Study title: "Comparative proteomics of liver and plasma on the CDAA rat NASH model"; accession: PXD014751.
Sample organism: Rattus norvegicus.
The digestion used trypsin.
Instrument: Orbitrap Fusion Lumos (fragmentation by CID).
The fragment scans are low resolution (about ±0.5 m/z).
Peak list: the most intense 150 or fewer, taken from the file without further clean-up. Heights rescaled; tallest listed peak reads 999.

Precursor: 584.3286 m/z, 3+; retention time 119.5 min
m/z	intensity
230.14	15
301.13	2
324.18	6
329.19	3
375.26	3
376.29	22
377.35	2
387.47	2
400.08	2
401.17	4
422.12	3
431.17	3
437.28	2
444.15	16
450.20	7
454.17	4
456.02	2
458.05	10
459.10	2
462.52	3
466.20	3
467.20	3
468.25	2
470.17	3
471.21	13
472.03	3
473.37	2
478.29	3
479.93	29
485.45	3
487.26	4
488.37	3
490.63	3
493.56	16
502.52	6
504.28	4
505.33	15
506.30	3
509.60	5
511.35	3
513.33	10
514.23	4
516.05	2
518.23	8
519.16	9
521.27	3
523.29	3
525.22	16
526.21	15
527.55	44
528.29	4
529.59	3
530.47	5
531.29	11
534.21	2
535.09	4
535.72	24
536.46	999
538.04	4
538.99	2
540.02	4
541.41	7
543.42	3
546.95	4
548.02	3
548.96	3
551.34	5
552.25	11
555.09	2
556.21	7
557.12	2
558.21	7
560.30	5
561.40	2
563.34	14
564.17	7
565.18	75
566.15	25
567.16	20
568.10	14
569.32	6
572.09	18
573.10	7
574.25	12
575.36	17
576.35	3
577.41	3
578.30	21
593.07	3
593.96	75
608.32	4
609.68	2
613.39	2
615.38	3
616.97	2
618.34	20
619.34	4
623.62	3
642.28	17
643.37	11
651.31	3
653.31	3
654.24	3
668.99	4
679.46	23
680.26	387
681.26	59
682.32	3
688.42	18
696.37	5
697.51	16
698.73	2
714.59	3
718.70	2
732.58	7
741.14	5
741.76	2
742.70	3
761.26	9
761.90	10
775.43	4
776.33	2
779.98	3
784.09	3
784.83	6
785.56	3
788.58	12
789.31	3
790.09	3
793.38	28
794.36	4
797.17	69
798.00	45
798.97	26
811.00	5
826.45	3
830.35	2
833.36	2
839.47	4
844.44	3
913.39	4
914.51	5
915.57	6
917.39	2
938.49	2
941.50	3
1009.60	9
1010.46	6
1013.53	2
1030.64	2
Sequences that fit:
#1 [+229.1629]-GYDDLPSRLEK[+229.1629], very high, 99%
Modifications: a TMT 6/10/11-plex tag on the N-terminus and a TMT 6/10/11-plex tag on K11
Molecular formula: C72[13C]8H129N17[15N]2O24
Monoisotopic mass: 1749.9667 Da
Backbone bonds with an ion: 5 of 10
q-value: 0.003
From protein: Bile acid-CoA:amino acid N-acyltransferase (Baat, Q63276)
Protein positions: 195-205
Species: Rattus norvegicus
Neutral mass: 1749.964 Da
Residues the ladder does not order: G1-D3, P6-R8, L9-E10
Labelled peaks: 376.29 -> y1, 618.34 -> y3, 479.93 -> y6²⁺, 536.46 -> y7²⁺, 593.96 -> y8²⁺, 565.18 -> b3, 680.26 -> b4, 793.38 -> b5, 679.46 -> b10-H2O²⁺, 578.30 -> precursor-H2O³⁺, 377.35 -> y1 iso1, 566.15 -> b3 iso1, 619.34 -> y3 iso1, 681.26 -> b4 iso1, 794.36 -> b5 iso1